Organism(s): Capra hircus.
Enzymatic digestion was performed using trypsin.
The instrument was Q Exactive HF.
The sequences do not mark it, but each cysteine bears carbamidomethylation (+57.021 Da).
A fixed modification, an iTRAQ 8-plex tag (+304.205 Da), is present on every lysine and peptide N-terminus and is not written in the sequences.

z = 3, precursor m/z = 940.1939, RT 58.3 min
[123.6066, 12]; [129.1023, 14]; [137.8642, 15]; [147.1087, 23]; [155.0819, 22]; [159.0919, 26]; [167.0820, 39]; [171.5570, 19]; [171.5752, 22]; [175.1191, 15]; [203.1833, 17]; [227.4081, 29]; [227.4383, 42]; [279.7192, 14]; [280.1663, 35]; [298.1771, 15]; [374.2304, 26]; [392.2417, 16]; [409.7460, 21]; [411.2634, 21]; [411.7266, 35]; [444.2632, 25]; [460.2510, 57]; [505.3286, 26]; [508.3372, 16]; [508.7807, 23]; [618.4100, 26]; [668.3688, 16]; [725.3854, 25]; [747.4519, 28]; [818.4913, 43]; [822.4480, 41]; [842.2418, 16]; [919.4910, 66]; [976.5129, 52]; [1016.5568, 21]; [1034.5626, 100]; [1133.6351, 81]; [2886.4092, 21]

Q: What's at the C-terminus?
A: Lysine [K].

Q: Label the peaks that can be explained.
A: y2+ 508.34; y3+ 668.37; y4+ 725.39; y5+ 822.45; y5++ 411.73; y6+ 919.49; y6++ 460.25; y7+ 976.51; b1+ 392.24; b2+ 505.33; b3+ 618.41; b4+ 747.45; b5+ 818.49; b7+ 1034.56; b8+ 1133.64; b7-H2O+ 1016.56; internal-GP 155.08; internal-PSL-H2O 280.17; internal-PSL 298.18; immonium W 159.09

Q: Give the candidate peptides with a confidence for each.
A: SLLEASEVPSLILWGPPGCGK
Chance of being right: 0.99

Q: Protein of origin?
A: AAA+ ATPase domain-containing protein (A0A8C2SC70), residues 254 to 274; it is shared, with other genes numbering 1.

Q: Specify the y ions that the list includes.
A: y2, y3, y4, y5, y6 and y7.